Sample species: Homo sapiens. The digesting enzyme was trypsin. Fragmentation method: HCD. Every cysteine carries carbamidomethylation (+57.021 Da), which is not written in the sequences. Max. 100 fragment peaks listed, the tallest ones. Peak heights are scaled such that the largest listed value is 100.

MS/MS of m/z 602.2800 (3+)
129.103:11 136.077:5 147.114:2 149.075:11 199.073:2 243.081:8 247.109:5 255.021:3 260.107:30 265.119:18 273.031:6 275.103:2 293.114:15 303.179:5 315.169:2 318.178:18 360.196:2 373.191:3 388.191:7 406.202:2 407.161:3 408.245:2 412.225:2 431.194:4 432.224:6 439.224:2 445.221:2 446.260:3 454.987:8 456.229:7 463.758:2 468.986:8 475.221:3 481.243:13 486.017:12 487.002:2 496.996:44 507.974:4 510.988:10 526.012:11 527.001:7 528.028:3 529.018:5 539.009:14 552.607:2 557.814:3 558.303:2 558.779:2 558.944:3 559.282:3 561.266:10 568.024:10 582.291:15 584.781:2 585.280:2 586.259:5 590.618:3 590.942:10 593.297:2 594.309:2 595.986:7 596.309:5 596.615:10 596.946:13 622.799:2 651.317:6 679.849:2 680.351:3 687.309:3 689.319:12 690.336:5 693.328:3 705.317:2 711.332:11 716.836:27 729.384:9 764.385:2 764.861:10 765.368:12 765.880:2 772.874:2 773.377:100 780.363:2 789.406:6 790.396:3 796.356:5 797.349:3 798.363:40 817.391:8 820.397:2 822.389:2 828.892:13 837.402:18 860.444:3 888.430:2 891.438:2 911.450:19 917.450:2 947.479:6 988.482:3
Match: MQLMREQAQQEEQR
Estimated confidence: probable, 90%
Chemical formula: C71H121N25O26S2; Calculated mass: 1803.8356 Da; Bonds covered: 10 of 13; Precursor neutral mass: 1803.818 Da; Order taken from the database: R5-Q7, Q13-R14
Fragment matches: y2 = 303.179 | y3 = 432.224 | y4 = 561.266 | y5 = 689.319 | y6 = 817.391 | y7 = 888.430 | y10 2+ = 651.317 | y11 2+ = 716.836 | y12 2+ = 773.377 | y13 2+ = 837.402 | b2 = 260.107 | b3 = 373.191 | b7 = 917.450 | b8 = 988.482 | b9 2+ = 558.779 | b10 2+ = 622.799 | b11 2+ = 687.309 | y12-H2O 2+ = 764.385 | y12-NH3 2+ = 764.861 | y13-NH3 2+ = 828.892 | b2-NH3 = 243.081 | p-NH3 3+ = 596.615 | p-NH3 3+ isotope = 596.946 | y12-NH3 2+ isotope = 765.368